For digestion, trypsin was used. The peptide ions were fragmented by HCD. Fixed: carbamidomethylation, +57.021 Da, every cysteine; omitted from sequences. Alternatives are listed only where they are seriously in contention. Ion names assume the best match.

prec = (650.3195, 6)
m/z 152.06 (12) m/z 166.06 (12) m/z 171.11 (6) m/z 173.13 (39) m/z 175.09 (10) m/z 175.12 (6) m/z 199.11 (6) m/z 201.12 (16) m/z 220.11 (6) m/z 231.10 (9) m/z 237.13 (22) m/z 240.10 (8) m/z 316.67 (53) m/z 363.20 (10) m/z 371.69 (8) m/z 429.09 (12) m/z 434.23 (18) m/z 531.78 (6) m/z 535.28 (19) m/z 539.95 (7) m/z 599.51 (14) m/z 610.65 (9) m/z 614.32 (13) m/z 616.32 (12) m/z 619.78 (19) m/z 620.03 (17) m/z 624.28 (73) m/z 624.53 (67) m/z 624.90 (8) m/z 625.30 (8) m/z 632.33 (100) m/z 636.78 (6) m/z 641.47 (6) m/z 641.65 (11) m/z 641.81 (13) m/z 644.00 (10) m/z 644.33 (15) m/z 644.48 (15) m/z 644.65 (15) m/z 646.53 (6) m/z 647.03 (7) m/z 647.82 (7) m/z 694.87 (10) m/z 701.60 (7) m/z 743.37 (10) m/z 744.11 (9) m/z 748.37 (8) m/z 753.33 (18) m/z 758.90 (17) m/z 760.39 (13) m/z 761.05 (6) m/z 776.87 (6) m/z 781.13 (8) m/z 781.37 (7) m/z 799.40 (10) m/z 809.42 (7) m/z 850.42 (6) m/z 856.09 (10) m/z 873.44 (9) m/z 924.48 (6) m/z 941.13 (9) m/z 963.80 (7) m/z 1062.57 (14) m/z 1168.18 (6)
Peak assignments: 175.12 y1 +R, 363.20 y3 +TS, 434.23 y4 +A, 535.28 y5 +T, 632.33 y6 +P, 316.67 y6++, 760.39 y7 +Q, 201.12 b2 +TV, 1062.57 b10, 531.78 b10++, 694.87 b14++, 758.90 b15++ +Q, 809.42 b16++ +T, 539.95 b16+++, 873.44 b17++ +Q, 616.32 b18+++ +T, 614.32 y6-H2O, 743.37 y7-NH3, 371.69 y7-H2O++, 173.13 a2, 171.11 internal-VA, 199.11 internal-PT, 231.10 internal-TE
Possible peptides:
1. TVATTRPTPHPTGAQTQTTFTTHMPSASTEQPTATSR [90%]
Calculated mass: 3895.8759 Da; Error: -0.7 ppm; Observed mass: 3895.873 Da